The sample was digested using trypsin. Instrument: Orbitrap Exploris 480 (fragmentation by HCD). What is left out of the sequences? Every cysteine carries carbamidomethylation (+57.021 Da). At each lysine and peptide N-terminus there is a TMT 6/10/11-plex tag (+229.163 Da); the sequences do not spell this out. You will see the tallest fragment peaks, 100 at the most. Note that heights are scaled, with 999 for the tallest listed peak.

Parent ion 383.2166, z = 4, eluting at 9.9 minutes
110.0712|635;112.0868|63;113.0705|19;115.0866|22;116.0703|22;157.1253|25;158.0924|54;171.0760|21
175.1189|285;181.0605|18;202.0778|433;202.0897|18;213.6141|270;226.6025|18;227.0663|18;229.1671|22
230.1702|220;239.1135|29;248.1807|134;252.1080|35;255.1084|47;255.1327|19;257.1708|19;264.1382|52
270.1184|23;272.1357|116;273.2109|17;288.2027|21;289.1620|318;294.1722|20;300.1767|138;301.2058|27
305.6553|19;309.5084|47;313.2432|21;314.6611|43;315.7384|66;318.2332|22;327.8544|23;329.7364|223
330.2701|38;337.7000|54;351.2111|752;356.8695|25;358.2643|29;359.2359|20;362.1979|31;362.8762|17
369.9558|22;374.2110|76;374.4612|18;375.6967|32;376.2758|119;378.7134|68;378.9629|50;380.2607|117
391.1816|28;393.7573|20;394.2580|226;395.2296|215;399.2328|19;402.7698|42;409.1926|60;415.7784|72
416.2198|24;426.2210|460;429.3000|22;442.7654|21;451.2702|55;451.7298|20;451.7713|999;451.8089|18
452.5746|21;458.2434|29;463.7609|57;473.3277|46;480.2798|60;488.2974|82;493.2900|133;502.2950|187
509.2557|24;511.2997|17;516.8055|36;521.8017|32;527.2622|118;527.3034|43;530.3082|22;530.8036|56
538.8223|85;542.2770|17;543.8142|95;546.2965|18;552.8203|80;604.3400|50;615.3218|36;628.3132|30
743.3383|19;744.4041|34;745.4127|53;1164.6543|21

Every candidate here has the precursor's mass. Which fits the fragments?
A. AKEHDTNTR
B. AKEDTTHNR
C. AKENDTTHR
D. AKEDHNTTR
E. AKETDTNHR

Result: B, AKEDTTHNR. Matching b and y ions: 7 for A, 15 for B, 8 for C, 10 for D and 13 for E.

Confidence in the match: 99%
Fragment annotation: [(451.7713, "b4++"), (110.0712, "imm. H"), (426.2210, "y3"), (289.1620, "y2"), (175.1189, "y1"), (213.6141, "y3++"), (394.2580, "b3++"), (329.7364, "b2++"), (230.1702, "whole tag"), (502.2950, "b5++"), (493.2900, "b5-H2O++"), (272.1357, "y2-NH3"), (543.8142, "b6-H2O++"), (552.8203, "b6++"), (378.7134, "precursor-H2O++++"), (112.0868, "imm. R-NH3"), (409.1926, "y3-NH3"), (158.0924, "y1-NH3"), (264.1382, "y4++"), (378.9629, "precursor-NH3++++"), (314.6611, "y5++"), (615.3218, "y8++"), (252.1080, "internal HN"), (628.3132, "y5"), (239.1135, "internal TH"), (301.2058, "b1"), (509.2557, "y4-H2O"), (442.7654, "b4-H2O++"), (743.3383, "y6"), (255.1327, "y4-H2O++"), (305.6553, "y5-H2O++"), (273.2109, "a1")]